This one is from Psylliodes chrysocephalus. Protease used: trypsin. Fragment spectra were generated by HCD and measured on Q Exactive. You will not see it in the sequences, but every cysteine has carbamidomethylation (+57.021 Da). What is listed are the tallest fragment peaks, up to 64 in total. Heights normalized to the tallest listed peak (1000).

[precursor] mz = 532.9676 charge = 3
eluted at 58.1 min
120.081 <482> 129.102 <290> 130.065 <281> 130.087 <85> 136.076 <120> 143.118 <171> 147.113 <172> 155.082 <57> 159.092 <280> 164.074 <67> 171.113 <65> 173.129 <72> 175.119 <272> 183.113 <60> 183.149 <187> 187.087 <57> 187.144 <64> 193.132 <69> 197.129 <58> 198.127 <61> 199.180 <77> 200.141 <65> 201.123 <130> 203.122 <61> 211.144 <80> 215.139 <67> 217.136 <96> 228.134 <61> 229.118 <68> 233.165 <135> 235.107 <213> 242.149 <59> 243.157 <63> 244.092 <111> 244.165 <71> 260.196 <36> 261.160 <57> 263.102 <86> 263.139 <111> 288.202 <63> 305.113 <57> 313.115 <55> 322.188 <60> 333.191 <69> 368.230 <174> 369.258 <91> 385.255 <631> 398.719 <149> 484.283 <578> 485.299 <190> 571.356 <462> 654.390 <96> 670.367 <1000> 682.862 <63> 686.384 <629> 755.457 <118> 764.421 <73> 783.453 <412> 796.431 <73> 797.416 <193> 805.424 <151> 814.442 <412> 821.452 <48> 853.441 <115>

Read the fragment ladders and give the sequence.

A neutral mass of 1595.881 Da follows from the precursor at m/z 532.9676 with charge 3+.

y ions, from the C-terminus, starting at water plus a proton (19.018):
y1 175.119: +156.101 = R
y2 288.202: +113.083 = L/I
y3 385.255: +97.053 = P
y5 571.356: +186.101 = a gap that may be S + V (this step gives no order)
y6 686.384: +115.028 = D
y7 814.442: +128.058 = Q
Subtract the last y ion from the whole peptide (MH+): 782.45 = an unread stretch

Starting from a proton (1.007), the b series reads from the N-terminus:
b? 369.258: +368.251 = an unread stretch
b? 484.283: +115.025 = D
b? 670.367: +186.084 = W
b? 783.453: +113.086 = L/I

So far the sequence reads (368.251 Da)DWLQD(186.101 Da)PLR, with masses in place of the unread parts. Mass does not tell L from I, so L stands for either.

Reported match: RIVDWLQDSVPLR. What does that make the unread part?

RIV accounts for the 368.251 gap (calc. 368.254).
SV accounts for the 186.101 gap (calc. 186.100).
The peptide's calculated mass is 1595.878 Da.

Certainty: 99%
What each peak is:
159.092,imm W
175.119,y1
183.149,internal PL-28
193.132,y3^2+
197.129,internal VP
211.144,internal PL
242.149,internal LQ
244.092,internal QD
288.202,y2
368.230,y3-17
369.258,b3
385.255,y3
398.719,y7-18^2+
484.283,b4
571.356,y5
670.367,b5
686.384,y6
755.457,a6
783.453,b6
796.431,y7-18
797.416,y7-17
814.442,y7